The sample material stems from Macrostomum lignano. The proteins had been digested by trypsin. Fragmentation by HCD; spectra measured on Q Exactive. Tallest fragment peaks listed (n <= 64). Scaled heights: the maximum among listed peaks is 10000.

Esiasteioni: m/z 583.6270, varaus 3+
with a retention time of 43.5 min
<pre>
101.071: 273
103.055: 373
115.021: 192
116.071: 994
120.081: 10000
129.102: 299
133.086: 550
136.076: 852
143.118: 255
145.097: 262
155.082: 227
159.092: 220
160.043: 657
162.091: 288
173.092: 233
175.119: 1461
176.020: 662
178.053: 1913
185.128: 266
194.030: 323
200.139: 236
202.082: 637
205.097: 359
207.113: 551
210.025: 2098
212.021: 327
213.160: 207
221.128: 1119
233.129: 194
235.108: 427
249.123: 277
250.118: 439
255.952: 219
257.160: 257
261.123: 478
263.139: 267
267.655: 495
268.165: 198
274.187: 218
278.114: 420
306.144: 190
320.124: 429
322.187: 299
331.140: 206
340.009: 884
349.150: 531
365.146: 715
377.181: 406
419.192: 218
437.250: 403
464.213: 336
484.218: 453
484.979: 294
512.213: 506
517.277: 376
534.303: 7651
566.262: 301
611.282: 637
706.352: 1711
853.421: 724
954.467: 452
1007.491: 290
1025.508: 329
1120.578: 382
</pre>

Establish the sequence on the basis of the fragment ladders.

The precursor at m/z 583.6270 with charge 3+ has a neutral mass of 1747.859 Da.

From a start of water plus a proton (19.018), the y ions read from the C-terminal end:
y1 175.119: +156.101 = R
y2 274.187: +99.068 = V
y3 437.250: +163.063 = Y
y4 534.303: +97.053 = P
y6 706.352: +172.049 = a mass that would fit D + G
y7 853.421: +147.069 = F
y8 954.467: +101.046 = T
y9 1025.508: +71.041 = A
Gap from the last y ion to MH+: 723.36 = unidentified residues

From a start of one proton (1.007), the b ions read from the N-terminal end:
b2 235.108: +234.101 = a mass that would fit A + Y, or F + S, or H + P
b3 349.150: +114.042 = N
b4 512.213: +163.063 = Y
b5 611.282: +99.069 = V

From b 611.282, y 1025.508 and the neutral mass: 113.08 = L/I

Combined: [gap 234.101]NYVLATF[gap 172.049]PYVR. These steps give only the mass of each gap. L = Leu or Ile.

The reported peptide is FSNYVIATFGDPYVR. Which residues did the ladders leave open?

234.101: FS, 234.100 by calculation
172.049: GD, 172.048 by calculation
Peptide mass: 1747.857 Da (calculated).

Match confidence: 99%
Peak annotations:
mz,ion
120.081,Imm-F
136.076,Imm-Y
145.097,AT-CO internal
155.082,AT-H2O internal
173.092,AT internal
175.119,y(1)
185.128,IA internal
202.082,SN internal
205.097,FG internal
207.113,a(2)
213.160,VI internal
221.128,TF-CO internal
233.129,PY-CO internal
235.108,b(2)
249.123,TF internal
250.118,NY-CO internal
257.160,y(2)-NH3
261.123,PY internal
263.139,YV internal
267.655,y(4)(2+)
274.187,y(2)
278.114,NY internal
306.144,TFG internal
320.124,FGD internal
331.140,b(3)-H2O
349.150,b(3)
365.146,SNY internal
377.181,NYV internal
437.250,y(3)
464.213,SNYV internal
484.218,a(4)
512.213,b(4)
517.277,y(4)-NH3
534.303,y(4)
611.282,b(5)
706.352,y(6)
853.421,y(7)
954.467,y(8)
1007.491,y(9)-H2O
1025.508,y(9)
1120.578,y(10)-H2O